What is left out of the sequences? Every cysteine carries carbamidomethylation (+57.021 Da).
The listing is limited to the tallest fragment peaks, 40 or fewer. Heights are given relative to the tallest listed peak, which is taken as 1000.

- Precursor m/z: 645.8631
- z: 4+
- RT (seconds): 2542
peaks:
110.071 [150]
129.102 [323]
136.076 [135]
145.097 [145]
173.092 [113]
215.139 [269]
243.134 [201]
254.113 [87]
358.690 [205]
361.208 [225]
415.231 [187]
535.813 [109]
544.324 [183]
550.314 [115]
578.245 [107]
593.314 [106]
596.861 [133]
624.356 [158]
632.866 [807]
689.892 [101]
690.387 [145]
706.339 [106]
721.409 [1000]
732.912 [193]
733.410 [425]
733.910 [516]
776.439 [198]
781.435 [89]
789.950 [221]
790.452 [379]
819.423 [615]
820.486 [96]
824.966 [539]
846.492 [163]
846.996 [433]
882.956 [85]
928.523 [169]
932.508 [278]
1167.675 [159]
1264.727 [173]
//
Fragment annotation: {"624.356": "y5", "721.409": "y6 +P", "361.208": "y6^2+", "535.813": "y9^2+ +HLV", "1167.675": "y10 +P", "1264.727": "y11 +P", "632.866": "y11^2+", "776.439": "y14^2+ +SSL", "824.966": "y15^2+ +P", "550.314": "y15^3+", "690.387": "b6", "819.423": "b7 +E", "932.508": "b8 +L", "129.102": "y1-H2O", "593.314": "b11-H2O^2+", "215.139": "int. EL-CO", "243.134": "int. EL", "544.324": "int. PPHLV", "110.071": "imm. H", "136.076": "imm. Y"}
Top hit: IKLDGYELPSSLPPHLVPPSHRK (99%)
PTMs: none
Chemical formula: C119H190N32O32
Intensity explained: 60%
Backbone bonds with an ion: 9 of 22
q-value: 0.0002
From protein: EH domain-containing protein 4 (EHD4, Q9H223)
Location: 513-535
Protein's organism: Homo sapiens
Observed mass: 2579.423 Da
Stretches of unproven order: I1-Y6, S10-L12, H15-V17, P19-K23

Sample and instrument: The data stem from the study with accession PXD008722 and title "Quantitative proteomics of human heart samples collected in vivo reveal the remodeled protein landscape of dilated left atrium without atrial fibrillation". Source organism: Homo sapiens. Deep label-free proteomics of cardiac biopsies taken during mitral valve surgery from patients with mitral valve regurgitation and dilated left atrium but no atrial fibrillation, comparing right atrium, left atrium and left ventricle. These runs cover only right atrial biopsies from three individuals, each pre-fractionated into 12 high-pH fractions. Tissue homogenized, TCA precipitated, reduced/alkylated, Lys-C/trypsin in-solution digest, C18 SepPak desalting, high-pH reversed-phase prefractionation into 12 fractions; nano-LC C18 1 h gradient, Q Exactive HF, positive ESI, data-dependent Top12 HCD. Sample details: material: right atrium biopsy; clinical group: mitral valve regurgitation; fraction: 5. Digestion protease: trypsin. The fragments were produced by HCD.